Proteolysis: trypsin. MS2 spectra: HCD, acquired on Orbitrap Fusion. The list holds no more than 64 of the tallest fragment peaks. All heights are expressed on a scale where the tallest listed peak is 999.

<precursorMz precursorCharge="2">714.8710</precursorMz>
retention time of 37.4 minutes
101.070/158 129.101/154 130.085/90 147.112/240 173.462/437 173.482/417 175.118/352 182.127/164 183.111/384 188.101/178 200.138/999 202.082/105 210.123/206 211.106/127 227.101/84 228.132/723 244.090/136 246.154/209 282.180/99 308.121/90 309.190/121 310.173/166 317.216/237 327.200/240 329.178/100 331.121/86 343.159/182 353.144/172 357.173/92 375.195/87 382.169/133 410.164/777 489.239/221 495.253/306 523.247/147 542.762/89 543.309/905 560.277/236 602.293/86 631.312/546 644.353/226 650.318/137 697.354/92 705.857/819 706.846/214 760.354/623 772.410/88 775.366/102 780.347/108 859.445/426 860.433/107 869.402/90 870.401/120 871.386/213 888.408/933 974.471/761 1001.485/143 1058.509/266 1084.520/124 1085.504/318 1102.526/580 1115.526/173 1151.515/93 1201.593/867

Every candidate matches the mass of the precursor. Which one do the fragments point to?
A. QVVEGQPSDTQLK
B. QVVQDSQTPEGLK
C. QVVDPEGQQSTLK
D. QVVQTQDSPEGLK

Selected: B, QVVQDSQTPEGLK.

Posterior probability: 99%
Explained peaks: {"a1": 101.070, "y1-18": 129.101, "y1-17": 130.085, "y1": 147.112, "a2": 200.138, "b2-18": 210.123, "b2-17": 211.106, "internal PE": 227.101, "b2": 228.132, "internal QD": 244.090, "b3-18": 309.190, "b3-17": 310.173, "y3": 317.216, "b3": 327.200, "internal QDS": 331.121, "internal VQD": 343.159, "y10-18^2+": 542.762, "y5": 543.309, "y6": 644.353, "precursor-18^2+": 705.857, "y7": 772.410, "y8": 859.445, "y9": 974.471, "y10-18": 1084.520, "y10-17": 1085.504, "y10": 1102.526, "b11-18": 1151.515, "y11": 1201.593}